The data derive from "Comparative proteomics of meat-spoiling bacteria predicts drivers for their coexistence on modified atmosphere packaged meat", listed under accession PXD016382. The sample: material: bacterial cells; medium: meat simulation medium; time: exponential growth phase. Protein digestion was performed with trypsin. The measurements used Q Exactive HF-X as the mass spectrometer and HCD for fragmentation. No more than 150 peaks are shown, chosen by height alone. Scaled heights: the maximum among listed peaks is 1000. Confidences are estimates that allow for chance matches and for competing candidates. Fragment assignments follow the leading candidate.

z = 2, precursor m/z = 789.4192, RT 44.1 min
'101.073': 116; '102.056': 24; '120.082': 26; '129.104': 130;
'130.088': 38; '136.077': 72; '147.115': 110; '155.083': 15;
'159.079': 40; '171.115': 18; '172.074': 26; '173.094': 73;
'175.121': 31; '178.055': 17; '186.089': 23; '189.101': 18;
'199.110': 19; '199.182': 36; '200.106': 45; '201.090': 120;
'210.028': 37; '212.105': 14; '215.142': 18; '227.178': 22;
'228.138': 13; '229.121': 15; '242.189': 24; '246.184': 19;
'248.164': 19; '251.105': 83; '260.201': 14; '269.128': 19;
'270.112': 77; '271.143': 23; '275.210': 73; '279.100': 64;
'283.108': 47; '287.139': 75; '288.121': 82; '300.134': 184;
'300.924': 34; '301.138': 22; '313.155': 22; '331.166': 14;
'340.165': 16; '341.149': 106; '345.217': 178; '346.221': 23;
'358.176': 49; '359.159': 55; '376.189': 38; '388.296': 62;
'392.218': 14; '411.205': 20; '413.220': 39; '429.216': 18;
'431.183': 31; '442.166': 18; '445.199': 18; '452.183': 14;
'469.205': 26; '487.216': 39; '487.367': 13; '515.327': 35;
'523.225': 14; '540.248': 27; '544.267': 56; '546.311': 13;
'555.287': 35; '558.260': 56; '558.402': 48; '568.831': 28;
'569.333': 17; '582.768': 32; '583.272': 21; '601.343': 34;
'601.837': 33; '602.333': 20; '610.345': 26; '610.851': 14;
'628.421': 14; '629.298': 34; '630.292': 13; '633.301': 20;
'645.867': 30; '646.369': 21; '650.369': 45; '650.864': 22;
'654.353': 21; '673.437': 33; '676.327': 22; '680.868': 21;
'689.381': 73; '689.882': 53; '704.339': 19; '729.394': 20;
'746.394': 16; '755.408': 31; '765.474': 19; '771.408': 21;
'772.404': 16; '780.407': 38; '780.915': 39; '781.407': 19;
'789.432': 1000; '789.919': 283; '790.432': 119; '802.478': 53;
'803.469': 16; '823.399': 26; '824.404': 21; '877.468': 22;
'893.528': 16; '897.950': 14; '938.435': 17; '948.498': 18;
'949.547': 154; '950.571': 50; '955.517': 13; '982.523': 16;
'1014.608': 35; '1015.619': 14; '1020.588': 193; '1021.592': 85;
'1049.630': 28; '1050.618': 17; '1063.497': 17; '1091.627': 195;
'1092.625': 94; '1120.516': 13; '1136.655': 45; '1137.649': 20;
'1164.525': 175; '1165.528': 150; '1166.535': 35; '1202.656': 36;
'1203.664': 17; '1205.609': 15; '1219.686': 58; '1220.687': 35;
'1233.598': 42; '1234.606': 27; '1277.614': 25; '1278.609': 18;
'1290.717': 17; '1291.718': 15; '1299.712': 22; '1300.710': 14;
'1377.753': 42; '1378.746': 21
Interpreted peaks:
mz,ion
101.073,imm(Q)
102.056,imm(E)
120.082,imm(F)
129.104,y1-H2O
130.088,y1-NH3
147.115,y1
159.079,SA internal
171.115,AV internal
173.094,a2
200.106,AQ internal
201.090,b2
242.189,IK internal
269.128,SAQ-H2O internal
270.112,b3-H2O
271.143,AQA internal
275.210,y2
287.139,SAQ internal
288.121,b3
331.166,a4
341.149,b4-H2O
358.176,SAQA internal
359.159,b4
388.296,y3
469.205,b5-H2O
487.216,b5
487.367,y4
540.248,b6-H2O
546.311,y10²⁺
558.260,b6
558.402,y5
601.343,y11-H2O²⁺
601.837,y11-NH3²⁺
610.345,y11²⁺
610.851,y11²⁺ isotope
629.298,b7
645.867,y12²⁺
646.369,y12²⁺ isotope
673.437,y6
680.868,y13-NH3²⁺
689.381,y13²⁺
689.882,y13²⁺ isotope
780.407,parent-H2O²⁺
780.915,parent-H2O²⁺ isotope
802.478,y7
949.547,y8
1020.588,y9
1021.592,y9 isotope
1091.627,y10
1092.625,y10 isotope
1202.656,y11-NH3
1203.664,y11-NH3 isotope
1219.686,y11
1220.687,y11 isotope
1290.717,y12
1291.718,y12 isotope
1377.753,y13
1378.746,y13 isotope
Possible peptides: {"AESAQAAFEDAVIKK": 0.99}
Share of listed intensity explained: 42% | Neutral mass: 1576.824 Da